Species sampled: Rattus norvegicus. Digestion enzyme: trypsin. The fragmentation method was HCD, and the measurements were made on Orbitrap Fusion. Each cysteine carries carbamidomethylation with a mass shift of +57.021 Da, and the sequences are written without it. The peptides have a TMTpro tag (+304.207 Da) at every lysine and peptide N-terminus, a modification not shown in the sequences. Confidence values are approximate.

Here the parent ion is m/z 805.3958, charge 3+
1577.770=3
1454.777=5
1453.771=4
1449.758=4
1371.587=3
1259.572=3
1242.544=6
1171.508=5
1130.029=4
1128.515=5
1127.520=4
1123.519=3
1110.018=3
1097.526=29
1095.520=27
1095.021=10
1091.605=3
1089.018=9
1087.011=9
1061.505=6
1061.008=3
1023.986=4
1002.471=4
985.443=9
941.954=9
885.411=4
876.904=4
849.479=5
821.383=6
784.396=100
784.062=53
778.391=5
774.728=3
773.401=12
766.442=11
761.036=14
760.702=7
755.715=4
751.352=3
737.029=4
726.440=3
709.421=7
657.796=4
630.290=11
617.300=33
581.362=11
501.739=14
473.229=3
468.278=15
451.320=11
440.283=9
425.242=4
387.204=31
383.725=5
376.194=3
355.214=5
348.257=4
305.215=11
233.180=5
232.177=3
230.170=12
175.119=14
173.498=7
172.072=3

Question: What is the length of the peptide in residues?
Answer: The peptide is 21 residues long.

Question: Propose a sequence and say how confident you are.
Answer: YLQGM(ox)LEAGEGGDRPGSGGSR - very strong

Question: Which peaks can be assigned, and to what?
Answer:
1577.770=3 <b13-CH4SO>
1454.777=5 <?>
1453.771=4 <?>
1449.758=4 <?>
1371.587=3 <y15-NH3>
1259.572=3 <y14>
1242.544=6 <y14-NH3>
1171.508=5 <y13-NH3>
1130.029=4 <?>
1128.515=5 <?>
1127.520=4 <?>
1123.519=3 <?>
1110.018=3 <?>
1097.526=29 <?>
1095.520=27 <?>
1095.021=10 <?>
1091.605=3 <b7-CH4SO>
1089.018=9 <?>
1087.011=9 <?>
1061.505=6 <?>
1061.008=3 <?>
1023.986=4 <?>
1002.471=4 <y11>
985.443=9 <y11-NH3>
941.954=9 <?>
885.411=4 <?>
876.904=4 <?>
849.479=5 <b5-CH4SO>
821.383=6 <?>
784.396=100 <precursor-CH4SO^3 isotope>
784.062=53 <precursor-CH4SO^3>
778.391=5 <?>
774.728=3 <?>
773.401=12 <y8>
766.442=11 <b4>
761.036=14 <?>
760.702=7 <?>
755.715=4 <?>
751.352=3 <y16^2>
737.029=4 <?>
726.440=3 <?>
709.421=7 <b3>
657.796=4 <?>
630.290=11 <y14^2>
617.300=33 <y7>
581.362=11 <b2>
501.739=14 <y11^2>
473.229=3 <y10^2>
468.278=15 <b1>
451.320=11 <?>
440.283=9 <a1>
425.242=4 <?>
387.204=31 <y8^2>
383.725=5 <?>
376.194=3 <y4>
355.214=5 <?>
348.257=4 <?>
305.215=11 <cleaved tag>
233.180=5 <?>
232.177=3 <?>
230.170=12 <?>
175.119=14 <y1>
173.498=7 <?>
172.072=3 <?>

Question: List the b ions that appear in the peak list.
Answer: b1, b2, b3 and b4.

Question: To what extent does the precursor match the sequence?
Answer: Theory gives m/z 805.3945; the error is then +1.6 ppm.